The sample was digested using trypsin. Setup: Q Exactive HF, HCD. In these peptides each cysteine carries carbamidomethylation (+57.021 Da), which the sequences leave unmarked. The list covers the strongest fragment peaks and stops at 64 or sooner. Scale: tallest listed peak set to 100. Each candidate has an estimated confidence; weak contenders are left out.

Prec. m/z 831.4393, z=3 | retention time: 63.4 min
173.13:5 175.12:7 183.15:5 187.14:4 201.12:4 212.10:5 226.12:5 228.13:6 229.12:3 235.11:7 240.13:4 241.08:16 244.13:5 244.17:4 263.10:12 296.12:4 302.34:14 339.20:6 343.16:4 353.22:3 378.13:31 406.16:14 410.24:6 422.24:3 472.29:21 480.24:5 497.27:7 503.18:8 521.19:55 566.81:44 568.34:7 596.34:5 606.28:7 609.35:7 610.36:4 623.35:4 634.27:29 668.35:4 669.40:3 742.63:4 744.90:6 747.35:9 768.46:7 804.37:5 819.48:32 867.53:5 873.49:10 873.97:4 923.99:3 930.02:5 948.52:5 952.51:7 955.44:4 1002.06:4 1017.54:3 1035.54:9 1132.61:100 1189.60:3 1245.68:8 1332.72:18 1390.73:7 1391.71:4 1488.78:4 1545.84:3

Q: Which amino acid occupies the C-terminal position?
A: R = arginine.

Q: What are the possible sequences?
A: [Acetyl]-TDFDILGSLGVSIPSEPIHPISR
Reliability: 0.99

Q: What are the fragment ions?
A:
mz,ion
1132.61,y10
521.19,b4
566.81,y10^2+
819.48,y7
378.13,internal DFD
634.27,b5
472.29,y4
1332.72,y12
241.08,b2-H2O
406.16,b3
263.10,internal DF
873.49,y17^2+
747.35,b6
1245.68,y11
503.18,b4-H2O
175.12,y1
606.28,a5
235.11,internal DF-CO
609.35,y5
228.13,y4-NH3^2+
744.90,y14^2+
410.24,y7^2+
244.13,internal GVS
173.13,internal SL-CO
948.52,y8
226.12,internal GVS-H2O
804.37,b7
930.02,y18^2+
623.35,y11^2+
201.12,internal SL
1017.54,y9-H2O
229.12,internal DI

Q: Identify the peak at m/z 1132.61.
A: The ion y10 accounts for m/z 1132.61: the last 10 residues (PSEPIHPISR), charge 1+.

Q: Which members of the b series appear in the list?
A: b3, b4, b5, b6 and b7.

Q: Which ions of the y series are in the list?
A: y1, y4, y5, y7, y8, y10, y11, y12, y14, y17 and y18.